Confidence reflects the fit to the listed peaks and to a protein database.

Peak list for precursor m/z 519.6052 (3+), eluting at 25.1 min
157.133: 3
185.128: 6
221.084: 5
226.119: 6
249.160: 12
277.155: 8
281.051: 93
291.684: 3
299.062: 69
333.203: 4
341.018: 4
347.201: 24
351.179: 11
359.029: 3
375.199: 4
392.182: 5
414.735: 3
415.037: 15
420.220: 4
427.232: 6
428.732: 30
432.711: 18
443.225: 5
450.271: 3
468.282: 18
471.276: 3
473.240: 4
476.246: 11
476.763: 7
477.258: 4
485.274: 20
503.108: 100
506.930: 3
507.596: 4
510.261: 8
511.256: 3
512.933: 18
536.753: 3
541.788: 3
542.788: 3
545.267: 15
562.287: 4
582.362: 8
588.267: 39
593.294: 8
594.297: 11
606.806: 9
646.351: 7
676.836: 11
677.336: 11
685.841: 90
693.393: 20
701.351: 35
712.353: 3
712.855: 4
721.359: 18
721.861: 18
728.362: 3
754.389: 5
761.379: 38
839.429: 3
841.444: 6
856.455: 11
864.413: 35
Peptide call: KPLEPQYIDYYK - 0.90
Modifications: none | Theoretical neutral mass: 1555.7922 Da | Precursor error: +1.0 ppm | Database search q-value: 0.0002 | Protein match: Oxygen-dependent choline dehydrogenase (betA, P60336) | Residues: 540-551 | Taxon: Staphylococcus aureus | Precursor neutral mass: 1555.794 Da | Order not shown by the fragments: K1-E4, P5-Q6, Y10-K12
Peak assignments: y3 +YYK = 473.240 | y4 +D = 588.267 | y5 +I = 701.351 | y5++ = 351.179 | y6 +Y = 864.413 | y6++ = 432.711 | y8++ +PQ = 545.267 | b4 = 468.282 | b6 +PQ = 693.393 | b6++ = 347.201 | b7 +Y = 856.455 | b7++ = 428.732 | b8++ +I = 485.274 | b9++ +D = 542.788 | y8-NH3++ = 536.753 | b4-H2O = 450.271 | b7-NH3 = 839.429 | b7-NH3++ = 420.220 | b8-NH3++ = 476.763 | int YID = 392.182 | int PLEPQY = 728.362

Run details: Derived from Staphylococcus aureus. Conditions of this sample: strain: USA300 JE2; material: cells; medium: tryptic soy agar with 100 mM MgCl2; time: 24 h growth; extract: streptavidin enrichment of probe-labelled proteins. Protease used: trypsin. Note that the data were acquired on LTQ Orbitrap with CID fragmentation.